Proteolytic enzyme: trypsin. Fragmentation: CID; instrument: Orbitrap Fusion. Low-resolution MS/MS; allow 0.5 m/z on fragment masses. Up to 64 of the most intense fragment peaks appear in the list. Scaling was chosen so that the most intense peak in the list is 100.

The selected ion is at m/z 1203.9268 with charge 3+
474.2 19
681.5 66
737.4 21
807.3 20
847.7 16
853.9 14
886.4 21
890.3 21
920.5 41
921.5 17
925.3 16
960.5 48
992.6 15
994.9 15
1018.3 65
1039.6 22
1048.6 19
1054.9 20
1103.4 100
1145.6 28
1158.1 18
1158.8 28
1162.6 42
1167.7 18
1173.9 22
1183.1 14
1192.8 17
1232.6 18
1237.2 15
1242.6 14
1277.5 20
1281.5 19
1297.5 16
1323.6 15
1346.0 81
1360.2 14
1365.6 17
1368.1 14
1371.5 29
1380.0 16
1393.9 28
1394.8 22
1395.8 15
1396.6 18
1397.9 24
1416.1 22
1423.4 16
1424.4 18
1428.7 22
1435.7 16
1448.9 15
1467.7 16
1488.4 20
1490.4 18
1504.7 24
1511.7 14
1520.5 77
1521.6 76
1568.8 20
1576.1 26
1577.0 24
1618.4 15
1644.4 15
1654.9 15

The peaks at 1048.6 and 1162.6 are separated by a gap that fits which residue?
The step is 114.0; asparagine (N) has residue mass 114.0 and matches it.

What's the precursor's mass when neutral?
First m/z − 1.00728, then × 3: 3608.759 Da.

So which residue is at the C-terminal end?
R = arginine.

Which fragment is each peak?
474.2 is y4, 807.3 is y7, 920.5 is y8, 1048.6 is y9, 1162.6 is y10, 1504.7 is y13, 681.5 is b9^2+, 1448.9 is b10, 960.5 is b14^2+, 1018.3 is b15^2+, 1103.4 is b17^2+, 1167.7 is b18^2+, 1346.0 is b21^2+, 1511.7 is b24^2+, 1568.8 is b25^2+, 1618.4 is b26^2+, 1145.6 is y10-NH3, 1158.8 is b18-H2O^2+, 1428.7 is b23-H2O^2+, 921.5 is y8 iso1

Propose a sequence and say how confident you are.
1) [+229.1629]-FRPELINFDSLNEDDAVENNQLAFDVAER: 99%